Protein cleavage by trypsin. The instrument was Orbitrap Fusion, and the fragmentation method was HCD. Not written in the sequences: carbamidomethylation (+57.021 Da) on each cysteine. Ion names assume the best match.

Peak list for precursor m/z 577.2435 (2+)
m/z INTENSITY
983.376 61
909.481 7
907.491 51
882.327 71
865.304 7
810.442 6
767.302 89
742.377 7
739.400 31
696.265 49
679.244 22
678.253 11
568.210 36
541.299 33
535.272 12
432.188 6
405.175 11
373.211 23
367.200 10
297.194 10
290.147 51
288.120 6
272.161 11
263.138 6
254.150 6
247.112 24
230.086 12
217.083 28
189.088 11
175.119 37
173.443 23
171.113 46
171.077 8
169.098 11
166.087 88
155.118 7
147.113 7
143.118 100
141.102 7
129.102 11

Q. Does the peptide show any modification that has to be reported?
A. Yes, this peptide carries dioxidation on M7.

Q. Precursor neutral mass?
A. 1152.472 Da, obtained as 2 × (m/z − 1.00728).

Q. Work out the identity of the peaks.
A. 175.119 is y1+, 290.147 is y2+, 405.175 is y3+, 568.210 is y4+, 696.265 is y5+, 767.302 is y6+, 882.327 is y7+, 983.376 is y8+, 171.113 is b2+, 272.161 is b3+, 678.253 is y5-H2O+, 679.244 is y5-NH3+, 865.304 is y7-NH3+, 254.150 is b3-H2O+, 143.118 is a2+, 189.088 is int(TD-CO), 217.083 is int(TD), 288.120 is int(TDA)

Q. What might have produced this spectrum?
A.
1. GLTDAQM[+31.9898]DDR 90%

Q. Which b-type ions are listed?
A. b2 and b3.

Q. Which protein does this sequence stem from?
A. Acetate kinase (ackA, Q8RED7), residues 258 to 267.